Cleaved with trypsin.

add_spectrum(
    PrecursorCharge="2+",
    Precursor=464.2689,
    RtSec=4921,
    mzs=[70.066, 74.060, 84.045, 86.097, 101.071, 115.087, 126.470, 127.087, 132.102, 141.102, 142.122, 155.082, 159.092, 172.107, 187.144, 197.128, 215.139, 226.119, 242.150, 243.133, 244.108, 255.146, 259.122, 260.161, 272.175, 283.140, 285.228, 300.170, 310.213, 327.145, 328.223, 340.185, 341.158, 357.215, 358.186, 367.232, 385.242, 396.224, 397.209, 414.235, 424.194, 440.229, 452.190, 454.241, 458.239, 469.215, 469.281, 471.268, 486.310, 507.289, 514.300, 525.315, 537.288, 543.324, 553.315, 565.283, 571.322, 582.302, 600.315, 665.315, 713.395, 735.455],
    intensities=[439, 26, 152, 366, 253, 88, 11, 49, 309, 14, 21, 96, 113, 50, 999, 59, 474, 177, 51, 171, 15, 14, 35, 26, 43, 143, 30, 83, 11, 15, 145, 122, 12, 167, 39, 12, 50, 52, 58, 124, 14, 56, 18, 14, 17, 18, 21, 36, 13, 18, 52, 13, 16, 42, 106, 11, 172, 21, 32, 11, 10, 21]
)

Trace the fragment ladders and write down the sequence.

With a charge of 2+, the precursor at m/z 464.2689 amounts to 926.523 Da as a neutral molecule.

y ladder (C-terminus first), start = water + proton (19.018):
y1 132.102: +113.084 = L/I
y2 260.161: +128.059 = Q
y3 357.215: +97.054 = P
y4 414.235: +57.020 = G
y5 600.315: +186.080 = W
y6 713.395: +113.080 = L/I
Spacing between the final y ion and MH+: 214.14 = maybe L/I + T; order not shown

b ladder, read from the N-terminal end, beginning with a proton (1.007):
b2 215.139: +214.132 = maybe L/I + T; order not shown
b3 328.223: +113.084 = L/I
b4 514.300: +186.077 = W
b5 571.322: +57.022 = G
Difference between MH+ less water and the last b ion: 338.20 = unidentified residues

From these steps alone: (214.132 Da)LWGPQL. L is written for L/I.

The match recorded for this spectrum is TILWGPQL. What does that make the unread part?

- TI: calculated 214.132, observed 214.132
The peptide's calculated mass is 926.523 Da.

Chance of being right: 99%
Labelled peaks: 70.07 = P immonium, 74.06 = a(1), 84.05 = Q-NH3 immonium, 86.10 = L/I immonium, 101.07 = Q immonium, 127.09 = int. GP-CO, 132.10 = y(1), 155.08 = int. GP, 159.09 = W immonium, 187.14 = a(2), 197.13 = b(2)-H2O, 215.14 = b(2), 226.12 = int. PQ, 242.15 = y(2)-H2O, 243.13 = y(2)-NH3, 244.11 = int. WG, 260.16 = y(2), 272.18 = int. LW-CO, 283.14 = int. GPQ, 300.17 = int. LW, 310.21 = b(3)-H2O, 328.22 = b(3), 340.19 = y(3)-NH3, 357.22 = y(3), 396.22 = y(4)-H2O, 397.21 = y(4)-NH3, 414.24 = y(4), 486.31 = a(4), 514.30 = b(4), 553.32 = b(5)-H2O, 571.32 = b(5), 600.32 = y(5), 713.40 = y(6)